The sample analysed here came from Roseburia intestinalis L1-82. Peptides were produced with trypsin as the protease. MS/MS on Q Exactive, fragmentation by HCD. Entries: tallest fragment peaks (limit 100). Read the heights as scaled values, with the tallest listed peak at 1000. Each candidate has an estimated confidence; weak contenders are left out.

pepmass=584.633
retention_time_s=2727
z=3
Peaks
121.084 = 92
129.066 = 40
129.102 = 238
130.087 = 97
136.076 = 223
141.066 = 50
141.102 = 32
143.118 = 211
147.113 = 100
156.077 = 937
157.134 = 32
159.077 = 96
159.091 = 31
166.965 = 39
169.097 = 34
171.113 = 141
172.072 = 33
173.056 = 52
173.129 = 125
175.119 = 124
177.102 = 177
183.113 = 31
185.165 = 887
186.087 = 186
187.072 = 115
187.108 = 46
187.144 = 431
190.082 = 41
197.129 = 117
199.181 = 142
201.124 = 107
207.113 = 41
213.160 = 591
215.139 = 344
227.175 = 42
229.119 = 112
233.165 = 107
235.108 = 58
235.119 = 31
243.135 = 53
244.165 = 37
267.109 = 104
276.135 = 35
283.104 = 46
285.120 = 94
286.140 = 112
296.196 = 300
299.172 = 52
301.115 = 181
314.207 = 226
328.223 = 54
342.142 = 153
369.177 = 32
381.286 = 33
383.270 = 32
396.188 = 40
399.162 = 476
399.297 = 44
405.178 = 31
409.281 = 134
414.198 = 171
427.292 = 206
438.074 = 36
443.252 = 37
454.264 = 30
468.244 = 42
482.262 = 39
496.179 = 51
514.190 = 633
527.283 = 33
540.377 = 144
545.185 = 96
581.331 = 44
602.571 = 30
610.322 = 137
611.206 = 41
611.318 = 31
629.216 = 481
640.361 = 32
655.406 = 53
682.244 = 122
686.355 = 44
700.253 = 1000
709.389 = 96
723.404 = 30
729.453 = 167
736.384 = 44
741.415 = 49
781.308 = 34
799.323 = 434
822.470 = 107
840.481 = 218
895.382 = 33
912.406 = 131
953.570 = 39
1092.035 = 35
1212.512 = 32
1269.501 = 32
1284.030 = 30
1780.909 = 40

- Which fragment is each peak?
  156.08 y1, 285.12 y2, 342.14 y3, 399.16 y4, 514.19 y5, 629.22 y6, 700.25 y7, 799.32 y8, 912.41 y9, 1212.51 y12, 213.16 b2, 314.21 b3, 427.29 b4, 540.38 b5, 655.41 b6, 840.48 b8, 953.57 b9, 267.11 y2-H2O, 496.18 y5-H2O, 611.21 y6-H2O, 682.24 y7-H2O, 781.31 y8-H2O, 895.38 y9-NH3, 296.20 b3-H2O, 409.28 b4-H2O, 822.47 b8-H2O, 185.17 a2, 399.30 a4, 143.12 int(VA-CO), 159.08 int(AD-CO), 171.11 int(VA), 173.06 int(DG), 173.13 int(VT-CO), 183.11 int(VT-H2O), 186.09 int(GQ), 187.07 int(AD), 187.14 int(TL-CO), 197.13 int(TL-H2O), 199.18 int(LL-CO), 201.12 int(VT), 215.14 int(TL), 227.18 int(LL), 229.12 int(LD), 286.14 int(LDG), 299.17 int(GQI), 301.12 int(DGQ), 328.22 int(TLL), 414.20 int(LDGQ), 443.25 int(TLLD)

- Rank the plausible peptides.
  IVTLLDGQIVADN(deam)GGEH, probability 99%

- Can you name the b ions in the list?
  b2, b3, b4, b5, b6, b8 and b9.